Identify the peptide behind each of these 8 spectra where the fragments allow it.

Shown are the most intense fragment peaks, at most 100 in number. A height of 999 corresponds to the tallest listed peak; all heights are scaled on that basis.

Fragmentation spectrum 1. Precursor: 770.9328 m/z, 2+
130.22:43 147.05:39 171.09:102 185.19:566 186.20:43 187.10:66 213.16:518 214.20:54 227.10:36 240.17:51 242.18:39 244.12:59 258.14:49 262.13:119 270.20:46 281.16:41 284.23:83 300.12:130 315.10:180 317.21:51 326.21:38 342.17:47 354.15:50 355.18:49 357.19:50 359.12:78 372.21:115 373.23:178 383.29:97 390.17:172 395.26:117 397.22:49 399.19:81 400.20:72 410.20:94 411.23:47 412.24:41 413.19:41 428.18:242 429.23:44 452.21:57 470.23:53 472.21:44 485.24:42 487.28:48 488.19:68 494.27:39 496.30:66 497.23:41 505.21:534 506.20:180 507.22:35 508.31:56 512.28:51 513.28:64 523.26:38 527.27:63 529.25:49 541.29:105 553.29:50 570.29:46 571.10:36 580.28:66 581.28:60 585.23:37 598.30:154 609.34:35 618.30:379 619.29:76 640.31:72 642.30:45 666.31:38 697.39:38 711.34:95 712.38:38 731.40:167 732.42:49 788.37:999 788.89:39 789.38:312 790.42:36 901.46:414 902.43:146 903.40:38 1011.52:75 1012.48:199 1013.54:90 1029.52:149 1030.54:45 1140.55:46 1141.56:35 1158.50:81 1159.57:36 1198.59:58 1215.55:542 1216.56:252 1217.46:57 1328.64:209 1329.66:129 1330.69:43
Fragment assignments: 147.05 = y1+; 262.13 = y2+; 390.17 = y3+; 505.21 = y4+; 618.30 = y5+; 731.40 = y6+; 788.37 = y7+; 901.46 = y8+; 1029.52 = y9+; 1158.50 = y10+; 1215.55 = y11+; 1328.64 = y12+; 213.16 = b2+; 326.21 = b3+; 383.29 = b4+; 512.28 = b5+; 640.31 = b6+; 244.12 = y2-H2O+; 372.21 = y3-H2O+; 373.23 = y3-NH3+; 487.28 = y4-H2O+; 488.19 = y4-NH3+; 1011.52 = y9-H2O+; 1012.48 = y9-NH3+; 1140.55 = y10-H2O+; 1198.59 = y11-NH3+; 494.27 = b5-H2O+; 185.19 = a2+; 506.20 = y4+ 13C; 619.29 = y5+ 13C; 732.42 = y6+ 13C; 902.43 = y8+ 13C; 1013.54 = y9-NH3+ 13C; 1030.54 = y9+ 13C; 1159.57 = y10+ 13C; 1216.56 = y11+ 13C; 1329.66 = y12+ 13C
Sequence: LVIGEQLGLIDQDK
How sure: firm, 99%
Formula: C68H117N17O23
Residues whose order the peaks leave open: L1-V2

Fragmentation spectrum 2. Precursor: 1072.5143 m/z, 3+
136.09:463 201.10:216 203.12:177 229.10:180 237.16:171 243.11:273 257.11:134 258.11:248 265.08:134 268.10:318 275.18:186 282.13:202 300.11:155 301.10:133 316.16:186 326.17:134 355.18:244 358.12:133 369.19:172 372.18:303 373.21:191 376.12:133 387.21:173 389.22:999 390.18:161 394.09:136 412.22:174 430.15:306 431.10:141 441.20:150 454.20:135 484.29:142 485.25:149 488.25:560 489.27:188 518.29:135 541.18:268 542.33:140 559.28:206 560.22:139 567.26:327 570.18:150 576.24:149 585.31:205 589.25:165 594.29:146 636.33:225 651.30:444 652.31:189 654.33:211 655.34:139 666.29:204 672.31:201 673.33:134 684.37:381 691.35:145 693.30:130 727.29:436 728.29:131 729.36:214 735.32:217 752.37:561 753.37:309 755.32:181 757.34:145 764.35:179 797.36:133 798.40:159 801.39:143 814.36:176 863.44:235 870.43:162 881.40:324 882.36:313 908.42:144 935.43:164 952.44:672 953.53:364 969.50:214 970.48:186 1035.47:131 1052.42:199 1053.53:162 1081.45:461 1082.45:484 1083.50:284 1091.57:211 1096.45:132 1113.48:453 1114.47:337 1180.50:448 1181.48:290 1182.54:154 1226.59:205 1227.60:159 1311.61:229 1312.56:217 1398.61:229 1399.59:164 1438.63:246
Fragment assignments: 275.18 = y2+; 389.22 = y3+; 488.25 = y4+; 651.30 = y5+; 326.17 = y5++; 752.37 = y6+; 881.40 = y7+; 441.20 = y7++; 952.44 = y8+; 1081.45 = y9+; 541.18 = y9++; 1180.50 = y10+; 1311.61 = y11+; 484.29 = b5+; 585.31 = b6+; 672.31 = b7+; 870.43 = b9+; 969.50 = b10+; 1398.61 = b14+; 257.11 = y2-H2O+; 372.18 = y3-NH3+; 735.32 = y6-NH3+; 863.44 = y7-H2O+; 935.43 = y8-NH3+; 268.10 = b3-H2O+; 567.26 = b6-H2O+; 654.33 = b7-H2O+; 355.18 = a4+; 258.11 = a3+ or y2-NH3+; 136.09 = Imm-Y; 390.18 = y3+ 13C; 489.27 = y4+ 13C; 652.31 = y5+ 13C; 753.37 = y6+ 13C; 953.53 = y8+ 13C; 1181.48 = y10+ 13C; 1312.56 = y11+ 13C; 1399.59 = b14+ 13C
Sequence: ATIPTTSPTVNAEDIETYMVEAETYVNQK
How sure: firm, 99%
Formula: C139H219N33O52S
Residues whose order the peaks leave open: A1-T5, P8-T9, N11-D14, I15-Y18, Q28-K29

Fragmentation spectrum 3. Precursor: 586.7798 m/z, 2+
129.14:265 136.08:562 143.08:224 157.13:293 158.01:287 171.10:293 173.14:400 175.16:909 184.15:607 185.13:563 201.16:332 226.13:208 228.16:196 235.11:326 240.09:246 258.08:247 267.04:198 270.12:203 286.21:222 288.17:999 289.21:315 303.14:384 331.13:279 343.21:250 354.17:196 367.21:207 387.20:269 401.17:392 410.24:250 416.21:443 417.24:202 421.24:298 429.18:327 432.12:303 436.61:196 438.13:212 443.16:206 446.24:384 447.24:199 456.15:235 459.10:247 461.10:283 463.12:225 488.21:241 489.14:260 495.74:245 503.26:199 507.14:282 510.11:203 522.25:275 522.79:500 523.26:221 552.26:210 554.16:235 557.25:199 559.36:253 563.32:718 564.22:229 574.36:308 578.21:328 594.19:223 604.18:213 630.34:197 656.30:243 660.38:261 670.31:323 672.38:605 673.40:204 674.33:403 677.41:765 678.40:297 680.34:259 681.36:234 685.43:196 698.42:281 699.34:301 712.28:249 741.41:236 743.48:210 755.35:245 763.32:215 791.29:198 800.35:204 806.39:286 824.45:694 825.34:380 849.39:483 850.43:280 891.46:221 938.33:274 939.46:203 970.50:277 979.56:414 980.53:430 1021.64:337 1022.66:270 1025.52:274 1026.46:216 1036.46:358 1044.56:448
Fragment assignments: 175.16 = y1+; 303.14 = y2+; 416.21 = y3+; 563.32 = y4+; 677.41 = y5+; 824.45 = y6+; 1025.52 = y8+; 235.11 = b2+; 157.13 = y1-H2O+; 660.38 = y5-NH3+; 331.13 = b3-H2O+; 564.22 = y4+ 13C; 678.40 = y5+ 13C; 825.34 = y6+ 13C; 1026.46 = y8+ 13C
Sequence: M[Oxidation]SNFNFIQR
How sure: firm, 99%
Formula: C51H77N15O15S
Residues whose order the peaks leave open: none

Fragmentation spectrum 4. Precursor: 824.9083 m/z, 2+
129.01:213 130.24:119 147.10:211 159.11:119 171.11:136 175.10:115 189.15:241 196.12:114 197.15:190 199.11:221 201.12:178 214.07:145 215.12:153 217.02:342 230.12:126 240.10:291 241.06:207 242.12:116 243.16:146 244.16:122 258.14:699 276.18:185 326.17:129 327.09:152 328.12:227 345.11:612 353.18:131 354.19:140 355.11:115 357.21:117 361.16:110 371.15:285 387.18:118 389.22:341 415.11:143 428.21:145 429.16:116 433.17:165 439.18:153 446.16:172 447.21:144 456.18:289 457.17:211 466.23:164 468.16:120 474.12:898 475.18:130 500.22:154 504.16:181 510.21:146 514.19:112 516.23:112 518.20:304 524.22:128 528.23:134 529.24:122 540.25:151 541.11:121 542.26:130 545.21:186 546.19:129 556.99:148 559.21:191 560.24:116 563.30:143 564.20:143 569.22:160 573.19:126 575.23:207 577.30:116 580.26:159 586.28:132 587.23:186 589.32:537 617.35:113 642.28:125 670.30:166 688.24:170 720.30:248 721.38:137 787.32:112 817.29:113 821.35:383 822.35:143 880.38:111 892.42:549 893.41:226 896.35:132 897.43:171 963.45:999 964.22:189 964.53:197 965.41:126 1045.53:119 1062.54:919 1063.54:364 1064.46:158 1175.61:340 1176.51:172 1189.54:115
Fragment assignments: 147.10 = y1+; 276.18 = y2+; 389.22 = y3+; 518.20 = y4+; 589.32 = y5+; 720.30 = y6+; 821.35 = y7+; 892.42 = y8+; 963.45 = y9+; 1062.54 = y10+; 1175.61 = y11+; 217.02 = b2+; 345.11 = b3+; 474.12 = b4+; 587.23 = b5+; 258.14 = y2-H2O+; 371.15 = y3-H2O+; 500.22 = y4-H2O+; 1045.53 = y10-NH3+; 199.11 = b2-H2O+; 327.09 = b3-H2O+; 328.12 = b3-NH3+; 456.18 = b4-H2O+; 569.22 = b5-H2O+; 189.15 = a2+; 446.16 = a4+; 559.21 = a5+; 475.18 = b4+ 13C; 721.38 = y6+ 13C; 822.35 = y7+ 13C; 893.41 = y8+ 13C; 1063.54 = y10+ 13C; 1176.51 = y11+ 13C
Sequence: SEQEIVAATMAELEK
How sure: firm, 99%
Formula: C69H117N17O27S
Residues whose order the peaks leave open: S1-E2

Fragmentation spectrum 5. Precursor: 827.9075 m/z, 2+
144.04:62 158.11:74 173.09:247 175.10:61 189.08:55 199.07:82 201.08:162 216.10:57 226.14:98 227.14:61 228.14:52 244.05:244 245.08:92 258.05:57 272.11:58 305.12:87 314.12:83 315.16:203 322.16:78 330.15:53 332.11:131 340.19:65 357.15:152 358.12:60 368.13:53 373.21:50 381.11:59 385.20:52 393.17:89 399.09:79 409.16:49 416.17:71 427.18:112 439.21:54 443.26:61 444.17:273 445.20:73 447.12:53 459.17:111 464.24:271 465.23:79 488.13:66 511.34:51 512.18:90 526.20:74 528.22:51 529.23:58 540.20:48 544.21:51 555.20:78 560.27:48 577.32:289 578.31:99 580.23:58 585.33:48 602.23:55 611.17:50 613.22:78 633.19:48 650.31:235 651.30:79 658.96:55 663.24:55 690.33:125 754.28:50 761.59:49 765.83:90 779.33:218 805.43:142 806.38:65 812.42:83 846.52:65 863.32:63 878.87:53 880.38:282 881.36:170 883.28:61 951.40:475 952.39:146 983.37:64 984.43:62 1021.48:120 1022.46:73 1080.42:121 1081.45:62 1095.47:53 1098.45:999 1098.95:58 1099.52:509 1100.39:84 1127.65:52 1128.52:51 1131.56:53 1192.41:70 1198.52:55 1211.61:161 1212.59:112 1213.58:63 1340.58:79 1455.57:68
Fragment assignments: 175.10 = y1+; 322.16 = y2+; 393.17 = y3+; 464.24 = y4+; 650.31 = y6+; 779.33 = y7+; 880.38 = y8+; 951.40 = y9+; 1098.45 = y10+; 1211.61 = y11+; 1340.58 = y12+; 201.08 = b2+; 315.16 = b3+; 444.17 = b4+; 158.11 = y1-NH3+; 305.12 = y2-NH3+; 447.12 = y4-NH3+; 633.19 = y6-NH3+; 863.32 = y8-NH3+; 1080.42 = y10-H2O+; 427.18 = b4-NH3+; 540.20 = b5-NH3+; 173.09 = a2+; 416.17 = a4+; 529.23 = a5+; 445.20 = b4+ 13C; 465.23 = y4+ 13C; 651.30 = y6+ 13C; 881.36 = y8+ 13C; 952.39 = y9+ 13C; 1212.59 = y11+ 13C
Sequence: SINEIFATEGEAAFR
How sure: firm, 99%
Formula: C73H111N19O25
Residues whose order the peaks leave open: S1-I2, G10-E11

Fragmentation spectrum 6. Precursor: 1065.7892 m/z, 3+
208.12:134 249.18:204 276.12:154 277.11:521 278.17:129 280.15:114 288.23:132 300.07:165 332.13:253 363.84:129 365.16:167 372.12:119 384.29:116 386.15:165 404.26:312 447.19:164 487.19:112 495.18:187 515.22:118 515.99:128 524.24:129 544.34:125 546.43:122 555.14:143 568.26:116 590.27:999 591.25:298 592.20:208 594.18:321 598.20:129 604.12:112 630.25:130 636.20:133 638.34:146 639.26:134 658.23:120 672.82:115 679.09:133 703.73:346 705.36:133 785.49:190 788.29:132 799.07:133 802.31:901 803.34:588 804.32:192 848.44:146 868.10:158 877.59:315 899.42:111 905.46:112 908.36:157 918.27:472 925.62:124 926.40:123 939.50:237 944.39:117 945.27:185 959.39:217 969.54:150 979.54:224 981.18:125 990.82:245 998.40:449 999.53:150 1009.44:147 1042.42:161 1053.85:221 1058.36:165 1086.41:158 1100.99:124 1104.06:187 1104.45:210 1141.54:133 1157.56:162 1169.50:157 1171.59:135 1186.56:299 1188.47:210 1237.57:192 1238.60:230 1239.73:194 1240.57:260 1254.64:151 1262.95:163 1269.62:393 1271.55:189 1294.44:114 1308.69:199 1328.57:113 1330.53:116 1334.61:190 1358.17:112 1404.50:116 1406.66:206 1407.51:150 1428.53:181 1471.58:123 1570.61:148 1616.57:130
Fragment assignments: 276.12 = y2+; 404.26 = y4+; 590.27 = y6+; 705.36 = y7+; 802.31 = y8+; 998.40 = y10+; 1186.56 = y12+; 594.18 = y12++; 277.11 = b2+; 386.15 = y4-H2O+; 515.22 = y5-H2O+; 1169.50 = y12-NH3+; 249.18 = a2+; 899.42 = a8+; 1188.47 = a11+ or b21-H2O++; 1294.44 = y24++ or b23-H2O++; 591.25 = y6+ 13C; 803.34 = y8+ 13C; 999.53 = y10+ 13C
Sequence: IYAEMVGYGMTC[Carbamidomethyl]DAYHM[Oxidation]TSPVPDGEGATR
How sure: tentative, 60%
Runners-up: IYAEMVGYGM[Oxidation]TC[Carbamidomethyl]DAYHMTSPVPDGEGATR (speculative, 25%)
The peaks do not settle the modification site.

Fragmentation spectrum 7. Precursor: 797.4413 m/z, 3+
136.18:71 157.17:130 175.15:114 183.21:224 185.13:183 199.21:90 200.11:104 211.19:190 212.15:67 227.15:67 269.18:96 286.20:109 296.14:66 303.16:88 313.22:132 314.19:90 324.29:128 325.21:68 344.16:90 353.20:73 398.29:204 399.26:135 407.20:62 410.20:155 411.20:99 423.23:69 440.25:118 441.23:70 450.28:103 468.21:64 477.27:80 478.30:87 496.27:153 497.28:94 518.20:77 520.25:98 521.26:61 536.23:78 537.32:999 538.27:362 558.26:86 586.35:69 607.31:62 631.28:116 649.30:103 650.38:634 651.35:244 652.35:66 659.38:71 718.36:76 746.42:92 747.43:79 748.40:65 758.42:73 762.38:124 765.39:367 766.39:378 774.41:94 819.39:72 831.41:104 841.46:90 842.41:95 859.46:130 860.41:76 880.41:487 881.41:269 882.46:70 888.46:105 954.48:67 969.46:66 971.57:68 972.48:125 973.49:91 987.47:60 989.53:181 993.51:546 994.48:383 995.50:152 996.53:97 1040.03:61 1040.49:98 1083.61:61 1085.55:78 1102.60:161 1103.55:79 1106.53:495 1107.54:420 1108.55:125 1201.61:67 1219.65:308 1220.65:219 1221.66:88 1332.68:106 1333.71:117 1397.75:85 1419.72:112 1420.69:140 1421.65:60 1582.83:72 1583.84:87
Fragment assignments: 175.15 = y1+; 303.16 = y2+; 440.25 = y3+; 537.32 = y4+; 269.18 = y4++; 650.38 = y5+; 765.39 = y6+; 880.41 = y7+; 993.51 = y8+; 1106.53 = y9+; 1219.65 = y10+; 1332.68 = y11+; 1419.72 = y12+; 1582.83 = y13+; 1040.03 = y18++; 185.13 = b2+; 313.22 = b3+; 410.20 = b4+; 971.57 = b9+; 586.35 = b11++; 1397.75 = b13+; 286.20 = y2-NH3+; 423.23 = y3-NH3+; 520.25 = y4-NH3+; 296.14 = b3-NH3+; 954.48 = b9-NH3+; 1040.49 = b10-H2O+; 136.18 = Imm-Y; 538.27 = y4+ 13C; 651.35 = y5+ 13C; 881.41 = y7+ 13C; 994.48 = y8+ 13C; 1107.54 = y9+ 13C; 1220.65 = y10+ 13C; 1583.84 = y13+ 13C
Sequence: LAQPLLGDYSLLLLDDIPHQR
How sure: firm, 99%
Formula: C109H176N28O32
Residues whose order the peaks leave open: L1-A2, L5-D8

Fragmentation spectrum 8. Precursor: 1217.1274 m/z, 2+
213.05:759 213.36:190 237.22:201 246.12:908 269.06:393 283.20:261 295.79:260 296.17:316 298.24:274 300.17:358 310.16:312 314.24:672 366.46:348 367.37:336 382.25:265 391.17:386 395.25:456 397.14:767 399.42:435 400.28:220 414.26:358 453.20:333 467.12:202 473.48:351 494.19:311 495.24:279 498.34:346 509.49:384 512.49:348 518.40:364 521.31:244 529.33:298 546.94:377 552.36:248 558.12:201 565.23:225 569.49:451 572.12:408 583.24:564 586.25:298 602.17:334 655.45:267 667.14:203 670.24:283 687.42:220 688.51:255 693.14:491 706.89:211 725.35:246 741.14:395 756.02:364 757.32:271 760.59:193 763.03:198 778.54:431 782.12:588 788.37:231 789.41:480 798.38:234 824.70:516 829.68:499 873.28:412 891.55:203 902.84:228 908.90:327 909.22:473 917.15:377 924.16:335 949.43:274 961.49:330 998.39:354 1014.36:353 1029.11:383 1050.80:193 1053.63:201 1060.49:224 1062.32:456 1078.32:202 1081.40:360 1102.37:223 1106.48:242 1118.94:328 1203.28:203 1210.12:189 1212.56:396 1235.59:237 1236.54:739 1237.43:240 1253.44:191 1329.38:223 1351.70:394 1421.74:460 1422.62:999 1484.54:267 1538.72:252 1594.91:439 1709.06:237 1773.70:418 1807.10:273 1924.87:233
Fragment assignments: 246.12 = y2+; 473.48 = y4+; 586.25 = y5+; 687.42 = y6+; 788.37 = y7+; 1235.59 = y12+; 1421.74 = y14+; 961.49 = y19++; 1060.49 = y21++; 213.05 = b2+; 314.24 = b3+; 512.49 = b5+; 725.35 = b7+; 670.24 = y6-NH3+; 296.17 = b3-H2O+; 395.25 = b4-H2O+
Sequence: IVTVVVNDGDADSSTATTTINIAR
How sure: good, 90%
Formula: C101H173N29O40
Residues whose order the peaks leave open: I1-V2, V6-N7, D8-D10, A11-D12, S13-T17, N21-I22, A23-R24

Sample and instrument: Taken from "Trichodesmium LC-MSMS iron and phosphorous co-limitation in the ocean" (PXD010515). Species of origin: Trichodesmium erythraeum IMS101. The sample: strain: IMS101. The proteins had been digested by trypsin. MS instrument: Orbitrap Fusion. Fragment m/z values are accurate only to about 0.5.